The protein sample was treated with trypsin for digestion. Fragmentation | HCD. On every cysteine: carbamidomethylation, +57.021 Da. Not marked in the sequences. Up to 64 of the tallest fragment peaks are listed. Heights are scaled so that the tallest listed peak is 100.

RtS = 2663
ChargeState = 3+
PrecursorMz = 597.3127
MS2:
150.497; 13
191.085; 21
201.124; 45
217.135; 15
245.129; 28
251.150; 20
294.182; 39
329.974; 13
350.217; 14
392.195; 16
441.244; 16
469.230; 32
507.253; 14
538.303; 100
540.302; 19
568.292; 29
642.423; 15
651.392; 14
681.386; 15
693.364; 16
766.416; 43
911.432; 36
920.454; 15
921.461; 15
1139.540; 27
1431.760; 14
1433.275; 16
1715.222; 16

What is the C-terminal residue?
K, that is, lysine.

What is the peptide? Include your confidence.
SMIHVIDDLDIPFFK
Posterior probability: 0.99

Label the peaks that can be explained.
- 191.085: a2
- 217.135: internal PF-CO
- 245.129: internal PF
- 251.150: internal IH
- 294.182: y2
- 350.217: internal IHV
- 392.195: internal PFF
- 441.244: y3
- 469.230: b4
- 538.303: y4
- 568.292: b5
- 651.392: y5
- 681.386: b6
- 766.416: y6
- 911.432: b8
- 1139.540: b10

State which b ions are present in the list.
b4, b5, b6, b8 and b10.

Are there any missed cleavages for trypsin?
No missed cleavages.

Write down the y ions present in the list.
y2, y3, y4, y5 and y6.

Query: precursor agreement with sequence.
Calculated m/z 597.3113 implies an error of +2.4 ppm.